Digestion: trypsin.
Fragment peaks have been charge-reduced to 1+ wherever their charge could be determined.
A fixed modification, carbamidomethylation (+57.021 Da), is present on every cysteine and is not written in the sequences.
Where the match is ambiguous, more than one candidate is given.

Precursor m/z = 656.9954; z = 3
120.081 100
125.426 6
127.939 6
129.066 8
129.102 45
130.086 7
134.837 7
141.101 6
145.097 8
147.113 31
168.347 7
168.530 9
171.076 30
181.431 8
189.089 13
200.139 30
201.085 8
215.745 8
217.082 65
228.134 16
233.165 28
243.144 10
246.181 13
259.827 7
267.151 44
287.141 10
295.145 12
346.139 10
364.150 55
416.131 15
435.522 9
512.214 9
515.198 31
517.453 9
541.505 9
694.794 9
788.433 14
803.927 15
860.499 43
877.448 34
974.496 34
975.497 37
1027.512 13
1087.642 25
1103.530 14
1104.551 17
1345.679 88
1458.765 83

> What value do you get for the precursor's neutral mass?
The calculation (m/z − 1.00728) × 3 returns 1967.964 Da.

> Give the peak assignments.
147.113 [y1], 246.181 [y2], 788.433 [y6], 974.496 [y8], 1103.530 [y9], 1345.679 [y12], 1458.765 [y13], 217.082 [b2], 364.150 [b3], 129.102 [y1-H2O], 130.086 [y1-NH3], 346.139 [b3-H2O], 189.089 [a2], 200.139 [int(QV-CO)], 228.134 [int(QV)], 243.144 [int(GGK)], 267.151 [int(FF-CO)], 295.145 [int(FF)], 120.081 [imm. F], 975.497 [y8 M+1]

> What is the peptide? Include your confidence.
1) TDFFIGGKEGEWEQVVK, high

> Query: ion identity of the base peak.
Peak m/z 120.081 -> imm. F: the immonium ion of phenylalanine.

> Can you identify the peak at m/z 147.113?
The peak at m/z 147.113 is the ion y1, which here means the last residue (K), charge 1+.